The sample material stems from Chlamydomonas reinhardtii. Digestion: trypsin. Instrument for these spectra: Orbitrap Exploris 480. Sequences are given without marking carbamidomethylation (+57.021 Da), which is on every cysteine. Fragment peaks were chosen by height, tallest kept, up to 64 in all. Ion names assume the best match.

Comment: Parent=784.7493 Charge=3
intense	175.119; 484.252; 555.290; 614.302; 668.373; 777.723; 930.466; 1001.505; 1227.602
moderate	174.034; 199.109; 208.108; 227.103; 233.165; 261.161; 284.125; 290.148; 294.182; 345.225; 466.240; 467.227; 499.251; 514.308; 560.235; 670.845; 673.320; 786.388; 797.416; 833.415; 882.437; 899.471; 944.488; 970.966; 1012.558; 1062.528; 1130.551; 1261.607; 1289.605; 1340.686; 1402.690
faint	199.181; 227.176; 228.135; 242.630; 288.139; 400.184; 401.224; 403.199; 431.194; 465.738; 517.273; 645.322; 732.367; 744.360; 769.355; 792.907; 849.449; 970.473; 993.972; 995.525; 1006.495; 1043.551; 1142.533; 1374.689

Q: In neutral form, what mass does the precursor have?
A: Neutral mass: 2351.226 Da; formula: (m/z − 1.00728) × 3.

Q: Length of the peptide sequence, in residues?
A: 22 residues.

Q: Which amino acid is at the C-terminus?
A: The residue is arginine (R).

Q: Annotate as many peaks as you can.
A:
| m/z | ion |
|---|---|
| 175.12 | y1 |
| 290.15 | y2 |
| 484.25 | y4 |
| 242.63 | y4(2+) |
| 555.29 | y5 |
| 668.37 | y6 |
| 797.42 | y7 |
| 944.49 | y8 |
| 1001.51 | y9 |
| 1130.55 | y10 |
| 1227.60 | y11 |
| 614.30 | y11(2+) |
| 1340.69 | y12 |
| 670.85 | y12(2+) |
| 400.18 | b4 |
| 499.25 | b5 |
| 786.39 | b8 |
| 899.47 | b9 |
| 1012.56 | b10 |
| 466.24 | y4-18 |
| 467.23 | y4-17 |
| 769.36 | b8-17 |
| 882.44 | b9-17 |
| 995.53 | b10-17 |
| 199.11 | int(PE-28) |
| 199.18 | int(LI-28) |
| 227.10 | int(PE) |
| 227.18 | int(LI) |
| 228.14 | int(LN) |
| 284.13 | int(PEG) |
| 288.14 | int(VGM) |
| 401.22 | int(GMVL) |
| 431.19 | int(PEGF) |
| 560.24 | int(PEGFE) |
| 673.32 | int(PEGFEL) |

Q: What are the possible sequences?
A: GDLNVGMVLILPEGFELAPPDR
Posterior probability: 0.99

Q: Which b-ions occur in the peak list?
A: b4, b5, b8, b9 and b10.